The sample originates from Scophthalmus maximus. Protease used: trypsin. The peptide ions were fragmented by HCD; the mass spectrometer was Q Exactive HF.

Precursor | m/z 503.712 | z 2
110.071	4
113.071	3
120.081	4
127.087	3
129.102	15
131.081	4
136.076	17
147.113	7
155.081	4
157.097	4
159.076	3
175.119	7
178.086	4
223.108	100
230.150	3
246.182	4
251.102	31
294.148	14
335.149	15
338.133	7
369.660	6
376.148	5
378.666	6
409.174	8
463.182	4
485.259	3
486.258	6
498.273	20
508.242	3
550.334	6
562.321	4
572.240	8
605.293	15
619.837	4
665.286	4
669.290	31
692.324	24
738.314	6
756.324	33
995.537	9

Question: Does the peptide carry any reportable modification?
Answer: Yes, this peptide has oxidation on M7.

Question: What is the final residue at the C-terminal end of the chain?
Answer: It is lysine (K).

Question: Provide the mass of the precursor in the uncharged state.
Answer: Result 1005.409 Da; calc: (m/z − 1.00728) × 2.

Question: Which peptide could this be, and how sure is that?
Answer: SYSPYDM(+15.99)K 0.99

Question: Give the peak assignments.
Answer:
- y1 +K, 147.113
- y2 +M(+15.99), 294.148
- y3 +D, 409.174
- y4 +Y, 572.240
- y5 +P, 669.290
- y5^2, 335.149
- y6 +S, 756.324
- y6^2, 378.666
- b2 +SY, 251.102
- b3 +S, 338.133
- y1-18, 129.102
- y2-64, 230.150
- y4-64, 508.242
- y5-64, 605.293
- y6-64, 692.324
- y6-18, 738.314
- y6-18^2, 369.660
- a2, 223.108
- int. PYD, 376.148
- int. SPYD, 463.182
- imm Y, 136.076

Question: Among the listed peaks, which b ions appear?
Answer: b2 and b3.

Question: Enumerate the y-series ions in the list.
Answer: y1, y2, y3, y4, y5 and y6.

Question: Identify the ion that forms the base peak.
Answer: The peak at m/z 223.108 belongs to a2, i.e. the first 2 residues (SY), charge 1+, minus CO.